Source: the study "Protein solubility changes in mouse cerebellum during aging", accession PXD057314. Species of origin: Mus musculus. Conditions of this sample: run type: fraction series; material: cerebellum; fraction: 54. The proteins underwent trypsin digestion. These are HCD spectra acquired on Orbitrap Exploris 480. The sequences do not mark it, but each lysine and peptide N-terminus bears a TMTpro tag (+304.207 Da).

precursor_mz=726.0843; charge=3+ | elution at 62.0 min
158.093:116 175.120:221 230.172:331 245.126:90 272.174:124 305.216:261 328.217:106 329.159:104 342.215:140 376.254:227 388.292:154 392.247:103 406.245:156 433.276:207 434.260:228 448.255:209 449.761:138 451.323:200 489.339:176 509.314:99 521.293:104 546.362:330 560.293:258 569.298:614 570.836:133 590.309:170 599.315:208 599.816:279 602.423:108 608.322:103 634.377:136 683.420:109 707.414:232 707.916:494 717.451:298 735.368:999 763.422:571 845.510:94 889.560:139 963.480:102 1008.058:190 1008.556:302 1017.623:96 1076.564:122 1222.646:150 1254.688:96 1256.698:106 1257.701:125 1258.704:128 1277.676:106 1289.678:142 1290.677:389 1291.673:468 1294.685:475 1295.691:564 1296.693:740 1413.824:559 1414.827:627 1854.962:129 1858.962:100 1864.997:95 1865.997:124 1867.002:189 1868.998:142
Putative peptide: ESLEPGLEQGQKPR
Confidence: 0.99
Molecular formula: C82[13C]14H160N22[15N]4O30
Calculated monoisotopic mass: 2175.2145 Da
Mass error: +7.6 ppm
Intensity explained: 23%
Bonds covered: 8 of 13
From protein: Vascular endothelial growth factor receptor 1 (Flt1, P35969)
Residues: 944-957
Taxon: Mus musculus
What each peak is:
158.093 116 y1-17
175.120 221 y1
230.172 331 ?
245.126 90 ?
272.174 124 y2
305.216 261 intact tag
328.217 106 ?
329.159 104 ?
342.215 140 ?
376.254 227 ?
388.292 154 ?
392.247 103 ?
406.245 156 ?
433.276 207 ?
434.260 228 b1
448.255 209 ?
449.761 138 ?
451.323 200 ?
489.339 176 ?
509.314 99 y6^2+
521.293 104 b2
546.362 330 ?
560.293 258 ?
569.298 614 ?
570.836 133 ?
590.309 170 ?
599.315 208 ?
599.816 279 ?
602.423 108 ?
608.322 103 ?
634.377 136 b3
683.420 109 ?
707.414 232 y10^2+
707.916 494 ?
717.451 298 ?
735.368 999 ?
763.422 571 b4
845.510 94 ?
889.560 139 y5
963.480 102 ?
1008.058 190 ?
1008.556 302 ?
1017.623 96 y6
1076.564 122 ?
1222.646 150 ?
1254.688 96 ?
1256.698 106 ?
1257.701 125 ?
1258.704 128 ?
1277.676 106 ?
1289.678 142 ?
1290.677 389 ?
1291.673 468 ?
1294.685 475 ?
1295.691 564 ?
1296.693 740 ?
1413.824 559 y10
1414.827 627 y10 M+1
1854.962 129 ?
1858.962 100 ?
1864.997 95 ?
1865.997 124 ?
1867.002 189 ?
1868.998 142 ?
Likely also present: AIIDGTESVSR, charge 2, m/z 726.41; its peaks: 448.255 y4, 489.339 b2, 602.423 b3, 717.451 b4, 735.368 y7, 963.480 y9, 1076.564 y10